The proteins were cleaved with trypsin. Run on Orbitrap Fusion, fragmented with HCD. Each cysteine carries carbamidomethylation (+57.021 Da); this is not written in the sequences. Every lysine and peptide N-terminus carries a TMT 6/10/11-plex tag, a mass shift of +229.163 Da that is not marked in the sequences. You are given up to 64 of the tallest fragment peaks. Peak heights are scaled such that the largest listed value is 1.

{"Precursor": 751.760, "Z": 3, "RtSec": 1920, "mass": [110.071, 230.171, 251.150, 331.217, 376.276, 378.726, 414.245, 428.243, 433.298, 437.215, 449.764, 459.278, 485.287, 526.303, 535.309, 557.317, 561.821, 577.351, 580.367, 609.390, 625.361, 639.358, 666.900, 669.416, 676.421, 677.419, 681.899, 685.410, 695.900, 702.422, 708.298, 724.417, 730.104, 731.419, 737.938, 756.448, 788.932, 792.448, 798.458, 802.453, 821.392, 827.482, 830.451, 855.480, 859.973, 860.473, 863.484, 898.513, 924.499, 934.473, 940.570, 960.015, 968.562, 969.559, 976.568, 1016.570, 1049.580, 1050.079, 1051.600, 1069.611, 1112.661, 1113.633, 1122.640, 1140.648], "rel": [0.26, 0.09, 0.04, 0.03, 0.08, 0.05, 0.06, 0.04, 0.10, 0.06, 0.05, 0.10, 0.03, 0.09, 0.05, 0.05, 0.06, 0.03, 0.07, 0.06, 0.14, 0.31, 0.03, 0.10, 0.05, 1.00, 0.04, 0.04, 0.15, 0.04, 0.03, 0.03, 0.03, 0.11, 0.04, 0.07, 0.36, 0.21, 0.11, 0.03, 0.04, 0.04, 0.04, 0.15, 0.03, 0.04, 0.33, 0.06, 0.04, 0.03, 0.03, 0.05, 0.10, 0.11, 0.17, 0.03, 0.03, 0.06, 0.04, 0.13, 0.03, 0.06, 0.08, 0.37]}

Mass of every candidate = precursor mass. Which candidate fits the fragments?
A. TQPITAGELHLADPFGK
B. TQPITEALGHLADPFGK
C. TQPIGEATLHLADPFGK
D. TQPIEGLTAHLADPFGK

Answer: D
The b and y ions that match come to 18 for A, 17 for B, 18 for C and 21 for D.

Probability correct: 0.99
Peak assignments: y1 at 376.276 | y2 at 433.298 | y3 at 580.367 | y4 at 677.419 | y5 at 792.448 | y6 at 863.484 | y7 at 976.568 | y8 at 1113.633 | y8 2+ at 557.317 | b1 at 331.217 | b2 at 459.278 | b4 at 669.416 | b5 at 798.458 | b6 at 855.480 | b7 at 968.562 | b8 at 1069.611 | b9 at 1140.648 | b10 2+ at 639.358 | b11 2+ at 695.900 | b12 2+ at 731.419 | b13 2+ at 788.932 | b8-H2O at 1051.600 | b9-H2O at 1122.640 | a6 at 827.482 | a7 at 940.570 | a9 at 1112.661 | HL internal at 251.150 | HLAD internal at 437.215 | imm H at 110.071 | intact tag at 230.171 | b7 13C at 969.559